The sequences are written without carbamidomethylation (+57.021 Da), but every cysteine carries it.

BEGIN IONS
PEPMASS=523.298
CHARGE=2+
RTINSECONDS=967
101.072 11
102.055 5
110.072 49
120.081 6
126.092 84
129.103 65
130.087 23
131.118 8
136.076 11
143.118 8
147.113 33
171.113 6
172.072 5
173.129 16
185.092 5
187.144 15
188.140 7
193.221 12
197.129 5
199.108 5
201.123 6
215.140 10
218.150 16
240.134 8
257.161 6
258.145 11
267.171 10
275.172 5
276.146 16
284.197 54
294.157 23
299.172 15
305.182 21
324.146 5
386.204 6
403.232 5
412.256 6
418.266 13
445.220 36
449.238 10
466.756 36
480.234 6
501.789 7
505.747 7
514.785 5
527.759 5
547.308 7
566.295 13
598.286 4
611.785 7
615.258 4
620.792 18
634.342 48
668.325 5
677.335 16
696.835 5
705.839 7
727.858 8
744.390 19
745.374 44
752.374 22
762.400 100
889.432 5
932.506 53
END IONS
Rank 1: [Acetyl]-IKQSELSAK
Probability correct: 0.55
Other possibilities: IK[Acetyl]QSELSAK, probability 0.40
The peaks do not settle the modification site.
Protein: Apolipoprotein C-I (APOC1, P02654)
Location: 55-63
Neutral mass: 1044.581 Da
Interpreted peaks for the leading candidate:
- 101.07: imm Q
- 102.06: imm E
- 129.10: y1-18
- 130.09: y1-17
- 147.11: y1
- 201.12: y2-17
- 218.15: y2
- 267.17: b2-17
- 284.20: b2
- 305.18: y3
- 412.26: b3
- 418.27: y4
- 514.79: parent-17^2
- 547.31: y5
- 634.34: y6
- 744.39: y7-18
- 745.37: y7-17
- 762.40: y7

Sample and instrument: Taxon: Homo sapiens. The sample: material: blood plasma; clinical group: obesity; extract: undepleted plasma digest. The sample was digested using trypsin. MS2 fragmentation method: HCD.